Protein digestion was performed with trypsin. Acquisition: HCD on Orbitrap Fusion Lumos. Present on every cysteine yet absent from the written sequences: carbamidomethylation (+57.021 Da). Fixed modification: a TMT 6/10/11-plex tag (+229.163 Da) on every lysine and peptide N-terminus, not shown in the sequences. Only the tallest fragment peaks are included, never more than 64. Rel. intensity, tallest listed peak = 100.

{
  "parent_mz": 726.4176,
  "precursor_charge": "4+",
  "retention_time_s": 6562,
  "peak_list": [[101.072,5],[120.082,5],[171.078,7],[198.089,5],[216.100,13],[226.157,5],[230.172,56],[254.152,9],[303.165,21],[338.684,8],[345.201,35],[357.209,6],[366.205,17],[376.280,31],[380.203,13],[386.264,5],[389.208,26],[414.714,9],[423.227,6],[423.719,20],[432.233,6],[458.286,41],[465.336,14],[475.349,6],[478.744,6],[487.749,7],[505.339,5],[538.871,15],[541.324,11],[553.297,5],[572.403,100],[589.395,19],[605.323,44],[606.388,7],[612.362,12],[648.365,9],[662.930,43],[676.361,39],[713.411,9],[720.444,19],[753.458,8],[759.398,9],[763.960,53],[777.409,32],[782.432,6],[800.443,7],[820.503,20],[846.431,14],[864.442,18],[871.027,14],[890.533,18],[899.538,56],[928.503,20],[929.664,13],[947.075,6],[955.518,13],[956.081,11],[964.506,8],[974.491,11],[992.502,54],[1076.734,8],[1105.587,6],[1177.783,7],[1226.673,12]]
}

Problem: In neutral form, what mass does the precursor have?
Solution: 2901.641 Da [(m/z − 1.00728) × 4].

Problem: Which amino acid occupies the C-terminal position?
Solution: Lysine, K.

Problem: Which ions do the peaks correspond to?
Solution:
* 376.280 = y1 +K
* 475.349 = y2 +V
* 572.403 = y3 +P
* 929.664 = y4 +K
* 465.336 = y4 2+
* 1076.734 = y5 +F
* 538.871 = y5 2+
* 1177.783 = y6 +T
* 589.395 = y6 2+
* 662.930 = y7 2+ +F
* 720.444 = y8 2+ +D
* 763.960 = y9 2+ +S
* 820.503 = y10 2+ +L
* 871.027 = y11 2+ +T
* 899.538 = y12 2+ +G
* 956.081 = y13 2+ +I
* 345.201 = b1 +N(deam)
* 458.286 = b2 +L
* 605.323 = b3 +M(ox)
* 676.361 = b4 +A
* 777.409 = b5 +T
* 864.442 = b6 +S
* 992.502 = b7 +Q
* 1105.587 = b8 +I
* 890.533 = y12-H2O 2+
* 947.075 = y13-H2O 2+
* 541.324 = b3-CH4SO
* 612.362 = b4-CH4SO
* 713.411 = b5-CH4SO
* 759.398 = b5-H2O
* 800.443 = b6-CH4SO
* 846.431 = b6-H2O
* 928.503 = b7-CH4SO
* 974.491 = b7-H2O
* 648.365 = a4
* 964.506 = a7
* 198.089 = int(SQ-H2O)
* 216.100 = int(SQ)
* 505.339 = int(FK)
* 606.388 = int(TFK)
* 753.458 = int(FTFK)
* 101.072 = immonium Q
* 120.082 = immonium F
* 230.172 = cleaved tag

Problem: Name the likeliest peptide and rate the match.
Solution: N(deam)LM(ox)ATSQIGTLSDFTFKPVK
Est. probability: 0.99

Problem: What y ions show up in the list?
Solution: y1, y2, y3, y4, y5, y6, y7, y8, y9, y10, y11, y12 and y13.

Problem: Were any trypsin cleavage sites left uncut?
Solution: None.

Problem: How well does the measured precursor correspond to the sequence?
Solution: With a calculated m/z of 726.4105, the error comes to +9.7 ppm.

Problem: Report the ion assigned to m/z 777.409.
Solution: The peak at m/z 777.409 comes from b5, that is, the first 5 residues (NLMAT), charge 1+.